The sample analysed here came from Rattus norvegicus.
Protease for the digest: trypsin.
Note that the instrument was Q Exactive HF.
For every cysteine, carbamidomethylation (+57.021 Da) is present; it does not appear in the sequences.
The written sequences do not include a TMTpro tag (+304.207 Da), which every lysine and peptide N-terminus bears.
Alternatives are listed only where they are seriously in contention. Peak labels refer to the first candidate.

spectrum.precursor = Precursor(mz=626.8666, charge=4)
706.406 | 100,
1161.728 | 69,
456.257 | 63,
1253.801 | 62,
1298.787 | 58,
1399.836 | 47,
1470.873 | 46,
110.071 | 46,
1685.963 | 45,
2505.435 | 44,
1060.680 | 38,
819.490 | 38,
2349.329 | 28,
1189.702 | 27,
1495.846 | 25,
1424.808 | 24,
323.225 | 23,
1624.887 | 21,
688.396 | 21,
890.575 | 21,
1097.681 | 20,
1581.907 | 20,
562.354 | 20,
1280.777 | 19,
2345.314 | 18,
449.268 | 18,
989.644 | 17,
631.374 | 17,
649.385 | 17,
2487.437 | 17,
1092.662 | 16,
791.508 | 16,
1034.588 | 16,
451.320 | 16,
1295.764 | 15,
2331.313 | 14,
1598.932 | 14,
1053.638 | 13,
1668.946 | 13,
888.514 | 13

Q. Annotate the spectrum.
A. 110.071 -> imm(H) | 449.268 -> b2 | 562.354 -> b3 | 631.374 -> b4-H2O | 649.385 -> b4 | 688.396 -> b5-H2O | 706.406 -> b5 | 791.508 -> y4 | 819.490 -> b6 | 888.514 -> b7-H2O | 890.575 -> y5 | 989.644 -> y6 | 1034.588 -> b8 | 1060.680 -> y7 | 1161.728 -> y8 | 1280.777 -> y9-H2O | 1298.787 -> y9 | 1399.836 -> y10 | 1470.873 -> y11 | 1581.907 -> y12-NH3 | 1598.932 -> y12 | 1668.946 -> y13-NH3 | 1685.963 -> y13

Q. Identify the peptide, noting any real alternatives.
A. GSLSGLSQATHTAVVSKPR (99%)

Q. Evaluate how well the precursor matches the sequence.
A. That is an error of +0.2 ppm, since the calculated m/z is 626.8665.

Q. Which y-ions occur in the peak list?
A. y4, y5, y6, y7, y8, y9, y10, y11, y12 and y13.

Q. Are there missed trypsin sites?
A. No missed sites.

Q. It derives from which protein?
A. Transmembrane and coiled-coil domain family 2 (Tmcc2, D3ZE26), residues 405 to 423.